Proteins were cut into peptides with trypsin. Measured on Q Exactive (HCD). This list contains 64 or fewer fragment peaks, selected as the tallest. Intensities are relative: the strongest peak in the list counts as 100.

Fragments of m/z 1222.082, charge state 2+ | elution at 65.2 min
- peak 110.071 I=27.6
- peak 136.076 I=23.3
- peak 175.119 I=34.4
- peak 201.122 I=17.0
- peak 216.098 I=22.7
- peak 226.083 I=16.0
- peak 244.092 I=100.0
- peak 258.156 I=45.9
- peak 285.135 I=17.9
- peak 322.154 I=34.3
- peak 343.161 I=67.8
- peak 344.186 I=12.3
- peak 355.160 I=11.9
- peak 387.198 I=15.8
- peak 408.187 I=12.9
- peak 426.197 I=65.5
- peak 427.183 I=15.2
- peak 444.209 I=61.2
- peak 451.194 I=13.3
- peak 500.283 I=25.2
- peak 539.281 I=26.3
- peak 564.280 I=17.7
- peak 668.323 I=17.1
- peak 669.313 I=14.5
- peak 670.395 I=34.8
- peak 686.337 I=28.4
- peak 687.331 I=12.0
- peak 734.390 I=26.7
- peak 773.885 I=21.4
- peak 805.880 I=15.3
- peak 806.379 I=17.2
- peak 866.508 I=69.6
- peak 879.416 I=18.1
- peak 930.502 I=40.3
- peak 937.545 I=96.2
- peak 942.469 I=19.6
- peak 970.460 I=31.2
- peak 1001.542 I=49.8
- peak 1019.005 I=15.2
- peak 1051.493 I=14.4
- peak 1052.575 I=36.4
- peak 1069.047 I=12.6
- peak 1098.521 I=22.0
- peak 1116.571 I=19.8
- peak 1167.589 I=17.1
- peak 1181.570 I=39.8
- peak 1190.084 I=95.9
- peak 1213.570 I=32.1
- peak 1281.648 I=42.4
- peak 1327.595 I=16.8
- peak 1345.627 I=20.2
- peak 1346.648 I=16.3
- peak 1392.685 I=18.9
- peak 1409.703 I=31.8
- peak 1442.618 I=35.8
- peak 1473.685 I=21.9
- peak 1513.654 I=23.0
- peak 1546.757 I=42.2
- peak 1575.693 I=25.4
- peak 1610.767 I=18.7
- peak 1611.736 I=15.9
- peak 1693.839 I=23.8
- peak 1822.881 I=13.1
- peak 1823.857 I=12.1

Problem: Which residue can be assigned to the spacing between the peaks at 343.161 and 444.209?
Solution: The gap equals 101.048 and corresponds to threonine (T), which has a residue mass of 101.048.

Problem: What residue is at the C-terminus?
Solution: Arginine (R).

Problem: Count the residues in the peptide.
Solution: Number of residues: 21.

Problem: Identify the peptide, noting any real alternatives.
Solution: NEVTLEFHQNDDAPVGLLEM[Oxidation]R
Probability correct: 99%

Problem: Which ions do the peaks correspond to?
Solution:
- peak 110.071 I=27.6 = immonium H
- peak 136.076 I=23.3 = n/a
- peak 175.119 I=34.4 = y1
- peak 201.122 I=17.0 = int. VT
- peak 216.098 I=22.7 = a2
- peak 226.083 I=16.0 = b2-H2O
- peak 244.092 I=100.0 = b2
- peak 258.156 I=45.9 = y2-CH4SO
- peak 285.135 I=17.9 = int. FH
- peak 322.154 I=34.3 = y2
- peak 343.161 I=67.8 = b3
- peak 344.186 I=12.3 = n/a
- peak 355.160 I=11.9 = n/a
- peak 387.198 I=15.8 = y3-CH4SO
- peak 408.187 I=12.9 = n/a
- peak 426.197 I=65.5 = b4-H2O
- peak 427.183 I=15.2 = b4-NH3
- peak 444.209 I=61.2 = b4
- peak 451.194 I=13.3 = y3
- peak 500.283 I=25.2 = y4-CH4SO
- peak 539.281 I=26.3 = b5-H2O
- peak 564.280 I=17.7 = y4
- peak 668.323 I=17.1 = b6-H2O
- peak 669.313 I=14.5 = b6-NH3
- peak 670.395 I=34.8 = n/a
- peak 686.337 I=28.4 = b6
- peak 687.331 I=12.0 = n/a
- peak 734.390 I=26.7 = y6
- peak 773.885 I=21.4 = y14-CH4SO++
- peak 805.880 I=15.3 = y14++
- peak 806.379 I=17.2 = y14++ M+1
- peak 866.508 I=69.6 = y8-CH4SO
- peak 879.416 I=18.1 = y15++
- peak 930.502 I=40.3 = y8
- peak 937.545 I=96.2 = y9-CH4SO
- peak 942.469 I=19.6 = a8
- peak 970.460 I=31.2 = b8
- peak 1001.542 I=49.8 = y9
- peak 1019.005 I=15.2 = n/a
- peak 1051.493 I=14.4 = n/a
- peak 1052.575 I=36.4 = y10-CH4SO
- peak 1069.047 I=12.6 = n/a
- peak 1098.521 I=22.0 = b9
- peak 1116.571 I=19.8 = y10
- peak 1167.589 I=17.1 = n/a
- peak 1181.570 I=39.8 = n/a
- peak 1190.084 I=95.9 = parent-CH4SO++
- peak 1213.570 I=32.1 = parent-NH3++
- peak 1281.648 I=42.4 = y12-CH4SO
- peak 1327.595 I=16.8 = b11
- peak 1345.627 I=20.2 = n/a
- peak 1346.648 I=16.3 = n/a
- peak 1392.685 I=18.9 = n/a
- peak 1409.703 I=31.8 = y13-CH4SO
- peak 1442.618 I=35.8 = b12
- peak 1473.685 I=21.9 = n/a
- peak 1513.654 I=23.0 = b13
- peak 1546.757 I=42.2 = y14-CH4SO
- peak 1575.693 I=25.4 = n/a
- peak 1610.767 I=18.7 = y14
- peak 1611.736 I=15.9 = n/a
- peak 1693.839 I=23.8 = n/a
- peak 1822.881 I=13.1 = y16-CH4SO
- peak 1823.857 I=12.1 = n/a